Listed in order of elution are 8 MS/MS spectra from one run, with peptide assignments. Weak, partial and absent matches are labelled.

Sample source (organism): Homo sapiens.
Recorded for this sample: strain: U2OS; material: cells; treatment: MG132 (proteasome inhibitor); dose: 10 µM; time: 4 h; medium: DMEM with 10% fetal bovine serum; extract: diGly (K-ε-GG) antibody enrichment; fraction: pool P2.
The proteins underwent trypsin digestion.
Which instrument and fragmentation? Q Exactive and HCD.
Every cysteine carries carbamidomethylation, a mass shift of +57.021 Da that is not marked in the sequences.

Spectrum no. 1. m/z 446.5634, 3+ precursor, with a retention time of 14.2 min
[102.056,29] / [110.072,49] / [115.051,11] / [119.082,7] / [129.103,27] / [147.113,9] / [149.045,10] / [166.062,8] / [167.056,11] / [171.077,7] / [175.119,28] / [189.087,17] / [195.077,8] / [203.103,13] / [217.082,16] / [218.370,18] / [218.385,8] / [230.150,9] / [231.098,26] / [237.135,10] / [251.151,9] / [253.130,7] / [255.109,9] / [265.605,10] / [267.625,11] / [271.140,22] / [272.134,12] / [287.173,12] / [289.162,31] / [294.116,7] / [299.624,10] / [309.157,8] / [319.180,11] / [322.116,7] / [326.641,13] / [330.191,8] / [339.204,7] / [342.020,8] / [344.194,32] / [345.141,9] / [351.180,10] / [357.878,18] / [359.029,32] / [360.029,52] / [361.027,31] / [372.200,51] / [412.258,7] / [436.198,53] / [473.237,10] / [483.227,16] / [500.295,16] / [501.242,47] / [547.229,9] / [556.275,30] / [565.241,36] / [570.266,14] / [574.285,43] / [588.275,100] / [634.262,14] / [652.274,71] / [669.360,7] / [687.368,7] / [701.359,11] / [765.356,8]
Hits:
1. SDHLALHM(ox)K(gg)R 60%
Peaks accounted for:
[102.056,29] ? / [110.072,49] Imm-H / [115.051,11] ? / [119.082,7] ? / [129.103,27] ? / [147.113,9] ? / [149.045,10] ? / [166.062,8] ? / [167.056,11] ? / [171.077,7] ? / [175.119,28] y1 / [189.087,17] ? / [195.077,8] ? / [203.103,13] ? / [217.082,16] ? / [218.370,18] ? / [218.385,8] ? / [230.150,9] ? / [231.098,26] ? / [237.135,10] ? / [251.151,9] ? / [253.130,7] ? / [255.109,9] ? / [265.605,10] ? / [267.625,11] ? / [271.140,22] ? / [272.134,12] ? / [287.173,12] ? / [289.162,31] ? / [294.116,7] ? / [299.624,10] ? / [309.157,8] ? / [319.180,11] y4-CH4SO++ / [322.116,7] b3-H2O / [326.641,13] ? / [330.191,8] ? / [339.204,7] ? / [342.020,8] ? / [344.194,32] ? / [345.141,9] ? / [351.180,10] y4++ / [357.878,18] ? / [359.029,32] ? / [360.029,52] ? / [361.027,31] ? / [372.200,51] ? / [412.258,7] ? / [436.198,53] ? / [473.237,10] ? / [483.227,16] ? / [500.295,16] y3-CH4SO / [501.242,47] ? / [547.229,9] ? / [556.275,30] ? / [565.241,36] ? / [570.266,14] ? / [574.285,43] ? / [588.275,100] ? / [634.262,14] ? / [652.274,71] ? / [669.360,7] ? / [687.368,7] ? / [701.359,11] y4 / [765.356,8] ?

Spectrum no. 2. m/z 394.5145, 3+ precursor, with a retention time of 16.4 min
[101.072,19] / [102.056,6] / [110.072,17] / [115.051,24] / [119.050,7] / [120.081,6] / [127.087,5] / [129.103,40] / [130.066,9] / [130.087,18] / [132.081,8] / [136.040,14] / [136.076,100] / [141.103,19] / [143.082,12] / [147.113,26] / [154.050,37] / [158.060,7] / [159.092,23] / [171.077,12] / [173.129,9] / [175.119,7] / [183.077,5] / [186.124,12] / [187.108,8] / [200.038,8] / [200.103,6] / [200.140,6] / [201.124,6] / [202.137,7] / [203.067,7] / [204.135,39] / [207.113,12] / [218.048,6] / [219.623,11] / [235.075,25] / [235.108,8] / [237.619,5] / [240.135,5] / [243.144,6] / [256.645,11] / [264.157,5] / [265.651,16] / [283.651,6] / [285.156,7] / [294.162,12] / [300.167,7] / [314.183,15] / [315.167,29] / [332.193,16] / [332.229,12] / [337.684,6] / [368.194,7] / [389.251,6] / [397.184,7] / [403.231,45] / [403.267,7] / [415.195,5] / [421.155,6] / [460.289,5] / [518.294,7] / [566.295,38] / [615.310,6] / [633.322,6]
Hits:
1. SM(ox)WADDAK(gg)K 90%
PTMs: oxidation on M2 and a diglycine remnant of ubiquitin on K8
Cleavages seen: 5 of 8
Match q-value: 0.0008
Protein match: DNA polymerase eta (POLH, Q9Y253)
Protein positions: 62-70
Species: Homo sapiens
Order not fixed by the main ion series: S1-M2, A4-D6
Peaks accounted for:
[101.072,19] ? / [102.056,6] ? / [110.072,17] ? / [115.051,24] ? / [119.050,7] ? / [120.081,6] ? / [127.087,5] ? / [129.103,40] y1-H2O / [130.066,9] ? / [130.087,18] y1-NH3 / [132.081,8] ? / [136.040,14] ? / [136.076,100] ? / [141.103,19] ? / [143.082,12] ? / [147.113,26] y1 / [154.050,37] ? / [158.060,7] ? / [159.092,23] Imm-W / [171.077,12] b2-CH4SO / [173.129,9] ? / [175.119,7] ? / [183.077,5] ? / [186.124,12] ? / [187.108,8] ? / [200.038,8] ? / [200.103,6] ? / [200.140,6] ? / [201.124,6] ? / [202.137,7] ? / [203.067,7] ? / [204.135,39] ? / [207.113,12] ? / [218.048,6] ? / [219.623,11] ? / [235.075,25] b2 / [235.108,8] ? / [237.619,5] ? / [240.135,5] ? / [243.144,6] ? / [256.645,11] ? / [264.157,5] ? / [265.651,16] ? / [283.651,6] ? / [285.156,7] ? / [294.162,12] ? / [300.167,7] ? / [314.183,15] ? / [315.167,29] ? / [332.193,16] ? / [332.229,12] ? / [337.684,6] ? / [368.194,7] ? / [389.251,6] y2 / [397.184,7] ? / [403.231,45] ? / [403.267,7] ? / [415.195,5] ? / [421.155,6] b3 / [460.289,5] y3 / [518.294,7] ? / [566.295,38] ? / [615.310,6] ? / [633.322,6] ?

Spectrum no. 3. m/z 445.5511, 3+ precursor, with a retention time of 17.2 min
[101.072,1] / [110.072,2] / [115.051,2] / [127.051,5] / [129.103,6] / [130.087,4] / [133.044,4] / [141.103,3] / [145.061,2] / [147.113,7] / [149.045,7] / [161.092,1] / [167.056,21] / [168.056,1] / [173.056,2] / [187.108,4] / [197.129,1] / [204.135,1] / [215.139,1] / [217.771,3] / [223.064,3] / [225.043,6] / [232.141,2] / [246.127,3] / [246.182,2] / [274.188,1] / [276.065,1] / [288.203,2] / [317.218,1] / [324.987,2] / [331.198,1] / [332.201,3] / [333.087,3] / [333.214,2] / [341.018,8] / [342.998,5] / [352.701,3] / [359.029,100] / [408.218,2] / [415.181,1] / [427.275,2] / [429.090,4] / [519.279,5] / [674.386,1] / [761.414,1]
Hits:
1. GDCLQK(gg)GESVK 90%
PTMs: a diglycine remnant of ubiquitin on K6
Cleavages seen: 7 of 10
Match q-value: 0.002
Protein match: Cold shock domain-containing protein E1 (CSDE1, O75534)
Protein positions: 643-653
Species: Homo sapiens
Order not fixed by the main ion series: G1-D2, L4-Q5, G7-E8
Peaks accounted for:
[101.072,1] Imm-Q / [110.072,2] ? / [115.051,2] ? / [127.051,5] ? / [129.103,6] y1-H2O / [130.087,4] y1-NH3 / [133.044,4] Imm-C(cam) / [141.103,3] ? / [145.061,2] a2 / [147.113,7] y1 / [149.045,7] ? / [161.092,1] ? / [167.056,21] ? / [168.056,1] ? / [173.056,2] b2 / [187.108,4] ? / [197.129,1] ? / [204.135,1] ? / [215.139,1] ? / [217.771,3] ? / [223.064,3] ? / [225.043,6] ? / [232.141,2] ? / [246.127,3] ? / [246.182,2] y2 / [274.188,1] ? / [276.065,1] ? / [288.203,2] ? / [317.218,1] ? / [324.987,2] ? / [331.198,1] ? / [332.201,3] ? / [333.087,3] b3 / [333.214,2] y3 / [341.018,8] ? / [342.998,5] ? / [352.701,3] ? / [359.029,100] ? / [408.218,2] ? / [415.181,1] ? / [427.275,2] ? / [429.090,4] ? / [519.279,5] y5 / [674.386,1] ? / [761.414,1] y6

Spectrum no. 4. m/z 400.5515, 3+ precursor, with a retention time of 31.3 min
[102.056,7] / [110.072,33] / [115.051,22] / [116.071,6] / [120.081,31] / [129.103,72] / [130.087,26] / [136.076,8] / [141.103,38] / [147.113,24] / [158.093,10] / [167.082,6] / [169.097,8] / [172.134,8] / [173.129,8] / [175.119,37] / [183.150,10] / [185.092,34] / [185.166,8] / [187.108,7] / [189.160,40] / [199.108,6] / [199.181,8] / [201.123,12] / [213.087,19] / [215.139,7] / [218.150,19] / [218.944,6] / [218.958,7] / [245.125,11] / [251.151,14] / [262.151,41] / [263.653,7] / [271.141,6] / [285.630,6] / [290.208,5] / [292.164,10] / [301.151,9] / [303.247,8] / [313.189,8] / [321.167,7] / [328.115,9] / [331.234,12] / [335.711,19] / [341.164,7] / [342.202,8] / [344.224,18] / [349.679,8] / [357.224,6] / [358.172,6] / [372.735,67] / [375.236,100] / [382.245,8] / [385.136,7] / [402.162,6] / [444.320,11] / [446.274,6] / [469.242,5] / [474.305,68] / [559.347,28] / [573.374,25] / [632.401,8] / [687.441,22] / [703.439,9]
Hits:
1. DPDGK(gg)VVLSR 99%
PTMs: a diglycine remnant of ubiquitin on K5
Cleavages seen: 8 of 9
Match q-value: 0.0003
Protein match: Transmembrane emp24 domain-containing protein 4 (TMED4, Q7Z7H5)
Protein positions: 83-92
Species: Homo sapiens
Order not fixed by the main ion series: D1-P2
Peaks accounted for:
[102.056,7] ? / [110.072,33] ? / [115.051,22] ? / [116.071,6] ? / [120.081,31] ? / [129.103,72] ? / [130.087,26] ? / [136.076,8] ? / [141.103,38] ? / [147.113,24] ? / [158.093,10] y1-NH3 / [167.082,6] ? / [169.097,8] ? / [172.134,8] ? / [173.129,8] ? / [175.119,37] y1 / [183.150,10] ? / [185.092,34] a2 / [185.166,8] ? / [187.108,7] ? / [189.160,40] ? / [199.108,6] ? / [199.181,8] ? / [201.123,12] ? / [213.087,19] b2 / [215.139,7] ? / [218.150,19] ? / [218.944,6] ? / [218.958,7] ? / [245.125,11] y2-NH3 / [251.151,14] ? / [262.151,41] y2 / [263.653,7] ? / [271.141,6] ? / [285.630,6] ? / [290.208,5] ? / [292.164,10] ? / [301.151,9] ? / [303.247,8] ? / [313.189,8] ? / [321.167,7] ? / [328.115,9] b3 / [331.234,12] ? / [335.711,19] ? / [341.164,7] ? / [342.202,8] ? / [344.224,18] ? / [349.679,8] ? / [357.224,6] y3-H2O / [358.172,6] ? / [372.735,67] ? / [375.236,100] y3 / [382.245,8] ? / [385.136,7] b4 / [402.162,6] ? / [444.320,11] ? / [446.274,6] ? / [469.242,5] ? / [474.305,68] y4 / [559.347,28] ? / [573.374,25] y5 / [632.401,8] ? / [687.441,22] ? / [703.439,9] ?

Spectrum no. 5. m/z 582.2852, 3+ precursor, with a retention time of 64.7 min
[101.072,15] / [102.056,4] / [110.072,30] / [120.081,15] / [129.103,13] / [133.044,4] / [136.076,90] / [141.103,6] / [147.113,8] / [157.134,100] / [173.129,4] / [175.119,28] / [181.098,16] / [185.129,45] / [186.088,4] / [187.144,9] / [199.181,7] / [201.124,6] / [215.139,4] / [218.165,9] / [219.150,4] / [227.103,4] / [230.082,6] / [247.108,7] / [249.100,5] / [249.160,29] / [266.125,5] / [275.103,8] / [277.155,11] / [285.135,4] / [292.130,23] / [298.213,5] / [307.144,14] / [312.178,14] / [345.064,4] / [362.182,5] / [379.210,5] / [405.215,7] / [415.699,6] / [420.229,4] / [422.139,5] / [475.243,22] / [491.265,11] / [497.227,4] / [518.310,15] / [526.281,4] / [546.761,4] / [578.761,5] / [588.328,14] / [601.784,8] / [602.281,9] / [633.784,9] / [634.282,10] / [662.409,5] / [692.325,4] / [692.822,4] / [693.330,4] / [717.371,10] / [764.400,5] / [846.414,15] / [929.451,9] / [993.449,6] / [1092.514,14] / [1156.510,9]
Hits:
1. AIIYQYM(ox)EEIYHR 99%
PTMs: oxidation on M7
Cleavages seen: 10 of 12
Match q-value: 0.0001
Protein match: Squalene synthase (FDFT1, P37268)
Protein positions: 336-348
Species: Homo sapiens
Order not fixed by the main ion series: A1-I2, Y4-Q5
Peaks accounted for:
[101.072,15] Imm-Q / [102.056,4] Imm-E / [110.072,30] Imm-H / [120.081,15] ? / [129.103,13] ? / [133.044,4] ? / [136.076,90] Imm-Y / [141.103,6] ? / [147.113,8] ? / [157.134,100] a2 / [173.129,4] ? / [175.119,28] y1 / [181.098,16] ? / [185.129,45] b2 / [186.088,4] ? / [187.144,9] ? / [199.181,7] ? / [201.124,6] ? / [215.139,4] ? / [218.165,9] ? / [219.150,4] ? / [227.103,4] ? / [230.082,6] ? / [247.108,7] ? / [249.100,5] ? / [249.160,29] int IY-CO / [266.125,5] ? / [275.103,8] ? / [277.155,11] int IY / [285.135,4] ? / [292.130,23] int YQ / [298.213,5] b3 / [307.144,14] ? / [312.178,14] y2 / [345.064,4] ? / [362.182,5] ? / [379.210,5] ? / [405.215,7] int IYQ / [415.699,6] ? / [420.229,4] ? / [422.139,5] ? / [475.243,22] y3 / [491.265,11] ? / [497.227,4] y7++ / [518.310,15] ? / [526.281,4] ? / [546.761,4] y8-CH4SO++ / [578.761,5] y8++ / [588.328,14] y4 / [601.784,8] ? / [602.281,9] ? / [633.784,9] y9-H2O++ / [634.282,10] y9-NH3++ / [662.409,5] ? / [692.325,4] ? / [692.822,4] ? / [693.330,4] ? / [717.371,10] y5 / [764.400,5] ? / [846.414,15] y6 / [929.451,9] y7-CH4SO / [993.449,6] y7 / [1092.514,14] y8-CH4SO / [1156.510,9] y8

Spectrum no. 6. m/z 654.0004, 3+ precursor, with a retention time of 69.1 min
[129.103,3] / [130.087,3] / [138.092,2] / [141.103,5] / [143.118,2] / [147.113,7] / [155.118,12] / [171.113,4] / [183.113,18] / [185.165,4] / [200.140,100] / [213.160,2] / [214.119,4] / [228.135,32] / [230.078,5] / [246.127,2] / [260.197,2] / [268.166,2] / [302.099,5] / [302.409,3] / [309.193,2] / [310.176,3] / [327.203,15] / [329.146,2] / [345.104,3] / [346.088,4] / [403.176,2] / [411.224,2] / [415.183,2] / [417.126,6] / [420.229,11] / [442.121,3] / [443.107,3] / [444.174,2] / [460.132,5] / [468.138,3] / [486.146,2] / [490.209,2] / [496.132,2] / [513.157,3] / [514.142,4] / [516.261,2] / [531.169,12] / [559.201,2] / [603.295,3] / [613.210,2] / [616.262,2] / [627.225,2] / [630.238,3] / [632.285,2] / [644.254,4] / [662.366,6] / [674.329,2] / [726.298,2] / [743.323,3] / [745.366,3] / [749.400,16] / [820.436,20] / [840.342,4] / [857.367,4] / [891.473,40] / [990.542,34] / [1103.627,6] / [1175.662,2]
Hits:
1. NLVNDDDAIVAASK(gg)CLK 99%
PTMs: a diglycine remnant of ubiquitin on K14
Cleavages seen: 11 of 16
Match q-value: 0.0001
Protein match: Ubiquitin-protein ligase E3A (UBE3A, Q05086)
Protein positions: 360-376
Species: Homo sapiens
Order not fixed by the main ion series: N1-L2, N4-A8
Peaks accounted for:
[129.103,3] y1-H2O / [130.087,3] y1-NH3 / [138.092,2] ? / [141.103,5] ? / [143.118,2] int VA-CO / [147.113,7] y1 / [155.118,12] ? / [171.113,4] int VA / [183.113,18] ? / [185.165,4] int LV-CO / [200.140,100] a2 / [213.160,2] int LV / [214.119,4] int VN / [228.135,32] b2 / [230.078,5] int ND / [246.127,2] ? / [260.197,2] y2 / [268.166,2] ? / [302.099,5] int DDA / [302.409,3] ? / [309.193,2] b3-H2O / [310.176,3] b3-NH3 / [327.203,15] b3 / [329.146,2] int VND / [345.104,3] int NDD / [346.088,4] int DDD / [403.176,2] int K(gg)C / [411.224,2] ? / [415.183,2] int DDAI / [417.126,6] int DDDA / [420.229,11] y3 / [442.121,3] ? / [443.107,3] ? / [444.174,2] int VNDD / [460.132,5] int NDDD / [468.138,3] ? / [486.146,2] ? / [490.209,2] int SK(gg)C / [496.132,2] ? / [513.157,3] ? / [514.142,4] ? / [516.261,2] int K(gg)CL / [531.169,12] ? / [559.201,2] ? / [603.295,3] int SK(gg)CL / [613.210,2] ? / [616.262,2] ? / [627.225,2] ? / [630.238,3] ? / [632.285,2] ? / [644.254,4] ? / [662.366,6] y4 / [674.329,2] ? / [726.298,2] ? / [743.323,3] ? / [745.366,3] ? / [749.400,16] y5 / [820.436,20] y6 / [840.342,4] b8-NH3 / [857.367,4] b8 / [891.473,40] y7 / [990.542,34] y8 / [1103.627,6] y9 / [1175.662,2] ?

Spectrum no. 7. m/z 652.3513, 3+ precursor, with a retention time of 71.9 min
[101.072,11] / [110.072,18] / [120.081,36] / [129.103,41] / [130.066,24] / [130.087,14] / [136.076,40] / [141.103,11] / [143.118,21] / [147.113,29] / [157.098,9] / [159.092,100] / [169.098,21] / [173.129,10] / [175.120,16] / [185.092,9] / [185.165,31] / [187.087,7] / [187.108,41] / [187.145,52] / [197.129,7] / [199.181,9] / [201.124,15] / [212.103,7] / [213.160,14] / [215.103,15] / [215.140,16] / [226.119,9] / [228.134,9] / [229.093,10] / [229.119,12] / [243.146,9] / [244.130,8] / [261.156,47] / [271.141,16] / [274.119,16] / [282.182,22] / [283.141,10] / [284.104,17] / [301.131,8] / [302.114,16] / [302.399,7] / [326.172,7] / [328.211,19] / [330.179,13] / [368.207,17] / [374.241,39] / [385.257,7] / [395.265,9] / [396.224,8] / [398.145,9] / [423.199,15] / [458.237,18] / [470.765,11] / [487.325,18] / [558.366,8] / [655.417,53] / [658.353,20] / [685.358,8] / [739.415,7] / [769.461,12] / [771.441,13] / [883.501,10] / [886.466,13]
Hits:
1. SK(gg)QSLIDWNNPAIINK 99%
PTMs: a diglycine remnant of ubiquitin on K2
Cleavages seen: 13 of 15
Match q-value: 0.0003
Protein match: Proteasome adapter and scaffold protein ECM29 (ECPAS, Q5VYK3)
Protein positions: 286-301
Species: Homo sapiens
Order not fixed by the main ion series: S1-K2, S4-L5
Peaks accounted for:
[101.072,11] Imm-Q / [110.072,18] ? / [120.081,36] ? / [129.103,41] y1-H2O / [130.066,24] ? / [130.087,14] y1-NH3 / [136.076,40] ? / [141.103,11] ? / [143.118,21] ? / [147.113,29] y1 / [157.098,9] ? / [159.092,100] Imm-W / [169.098,21] ? / [173.129,10] ? / [175.120,16] ? / [185.092,9] ? / [185.165,31] ? / [187.087,7] ? / [187.108,41] ? / [187.145,52] ? / [197.129,7] ? / [199.181,9] ? / [201.124,15] ? / [212.103,7] ? / [213.160,14] ? / [215.103,15] ? / [215.140,16] ? / [226.119,9] ? / [228.134,9] ? / [229.093,10] ? / [229.119,12] ? / [243.146,9] y2-H2O / [244.130,8] y2-NH3 / [261.156,47] y2 / [271.141,16] ? / [274.119,16] ? / [282.182,22] int PAI / [283.141,10] int NPA / [284.104,17] ? / [301.131,8] ? / [302.114,16] ? / [302.399,7] ? / [326.172,7] ? / [328.211,19] y6++ / [330.179,13] b2 / [368.207,17] ? / [374.241,39] y3 / [385.257,7] ? / [395.265,9] int PAII / [396.224,8] int NPAI / [398.145,9] ? / [423.199,15] ? / [458.237,18] b3 / [470.765,11] ? / [487.325,18] y4 / [558.366,8] y5 / [655.417,53] y6 / [658.353,20] b5 / [685.358,8] ? / [739.415,7] ? / [769.461,12] y7 / [771.441,13] b6 / [883.501,10] y8 / [886.466,13] b7

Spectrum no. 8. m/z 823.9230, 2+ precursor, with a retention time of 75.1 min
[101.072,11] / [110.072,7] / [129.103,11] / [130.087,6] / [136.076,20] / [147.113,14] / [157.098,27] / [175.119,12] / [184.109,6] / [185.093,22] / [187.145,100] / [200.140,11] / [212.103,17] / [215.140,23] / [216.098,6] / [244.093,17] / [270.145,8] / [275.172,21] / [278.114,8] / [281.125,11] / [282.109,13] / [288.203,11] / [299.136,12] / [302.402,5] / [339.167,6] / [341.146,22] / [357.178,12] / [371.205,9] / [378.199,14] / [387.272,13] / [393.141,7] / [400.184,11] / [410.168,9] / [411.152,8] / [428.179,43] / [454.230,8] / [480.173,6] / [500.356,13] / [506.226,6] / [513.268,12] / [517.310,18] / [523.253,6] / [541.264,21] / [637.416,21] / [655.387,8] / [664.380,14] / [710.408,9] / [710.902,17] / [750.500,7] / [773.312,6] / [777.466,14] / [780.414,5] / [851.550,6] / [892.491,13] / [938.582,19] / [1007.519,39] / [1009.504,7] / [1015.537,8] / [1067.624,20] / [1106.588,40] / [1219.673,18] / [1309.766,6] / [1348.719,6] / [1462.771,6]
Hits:
1. SPNELVDDLFK(gg)GAK 99%
PTMs: a diglycine remnant of ubiquitin on K11
Cleavages seen: 12 of 13
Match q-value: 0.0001
Protein match: NSFL1 cofactor p47 (NSFL1C, Q9UNZ2)
Protein positions: 114-127
Species: Homo sapiens
Order not fixed by the main ion series: G12-A13
Peaks accounted for:
[101.072,11] ? / [110.072,7] ? / [129.103,11] y1-H2O / [130.087,6] y1-NH3 / [136.076,20] ? / [147.113,14] y1 / [157.098,27] a2 / [175.119,12] ? / [184.109,6] int PN-CO / [185.093,22] b2 / [187.145,100] ? / [200.140,11] y2-H2O / [212.103,17] int PN / [215.140,23] ? / [216.098,6] int NE-CO / [244.093,17] int NE / [270.145,8] ? / [275.172,21] y3 / [278.114,8] ? / [281.125,11] b3-H2O / [282.109,13] b3-NH3 / [288.203,11] ? / [299.136,12] b3 / [302.402,5] ? / [339.167,6] int NEL-H2O / [341.146,22] int PNE / [357.178,12] int NEL / [371.205,9] int K(gg)GA / [378.199,14] ? / [387.272,13] ? / [393.141,7] ? / [400.184,11] a4 / [410.168,9] b4-H2O / [411.152,8] b4-NH3 / [428.179,43] b4 / [454.230,8] int PNEL / [480.173,6] ? / [500.356,13] ? / [506.226,6] ? / [513.268,12] a5 / [517.310,18] y4 / [523.253,6] b5-H2O / [541.264,21] b5 / [637.416,21] ? / [655.387,8] ? / [664.380,14] y5 / [710.408,9] ? / [710.902,17] ? / [750.500,7] ? / [773.312,6] ? / [777.466,14] y6 / [780.414,5] y13++ / [851.550,6] ? / [892.491,13] y7 / [938.582,19] ? / [1007.519,39] y8 / [1009.504,7] ? / [1015.537,8] ? / [1067.624,20] ? / [1106.588,40] y9 / [1219.673,18] y10 / [1309.766,6] ? / [1348.719,6] y11 / [1462.771,6] y12